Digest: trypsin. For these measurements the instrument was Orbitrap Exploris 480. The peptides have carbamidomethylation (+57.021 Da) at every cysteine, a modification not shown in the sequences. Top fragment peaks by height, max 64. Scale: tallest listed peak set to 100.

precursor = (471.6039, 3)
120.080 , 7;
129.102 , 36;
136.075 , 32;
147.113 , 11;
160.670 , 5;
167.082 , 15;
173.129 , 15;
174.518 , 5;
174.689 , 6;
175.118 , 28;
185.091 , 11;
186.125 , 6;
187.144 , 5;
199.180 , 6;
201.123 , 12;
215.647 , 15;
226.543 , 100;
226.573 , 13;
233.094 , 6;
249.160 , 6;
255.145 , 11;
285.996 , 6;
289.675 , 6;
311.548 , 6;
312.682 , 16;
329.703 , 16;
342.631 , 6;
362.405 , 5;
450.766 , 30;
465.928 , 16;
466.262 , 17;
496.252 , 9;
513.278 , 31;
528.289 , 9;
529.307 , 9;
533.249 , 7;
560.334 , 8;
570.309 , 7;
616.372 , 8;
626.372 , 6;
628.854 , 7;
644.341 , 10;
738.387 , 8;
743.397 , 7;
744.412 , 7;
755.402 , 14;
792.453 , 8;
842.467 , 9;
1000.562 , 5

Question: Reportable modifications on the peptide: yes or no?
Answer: The answer is no.

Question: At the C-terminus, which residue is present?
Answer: R (arginine).

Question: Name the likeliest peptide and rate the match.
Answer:
#1 RLQDLELDRVR	very strong, 99%

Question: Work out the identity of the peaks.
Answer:
175.118 → y1
215.647 → y3 2+
329.703 → y5 2+
450.766 → y7 2+
628.854 → y10 2+
513.278 → b4
626.372 → b5
755.402 → b6
570.309 → b9 2+
528.289 → y4-NH3
496.252 → b4-NH3
738.387 → b6-NH3
465.928 → p-NH3 3+
466.262 → p-NH3 3+ isotope

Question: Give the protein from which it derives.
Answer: Uncharacterized protein (FOMPIDRAFT_1047580, S8EE71, Fomitopsis schrenkii), residues 178 to 188.

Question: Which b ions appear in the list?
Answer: b4, b5, b6 and b9.

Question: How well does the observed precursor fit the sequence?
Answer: Calculated m/z: 471.6038; error: +0.2 ppm.

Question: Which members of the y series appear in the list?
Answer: y1, y3, y5, y7 and y10.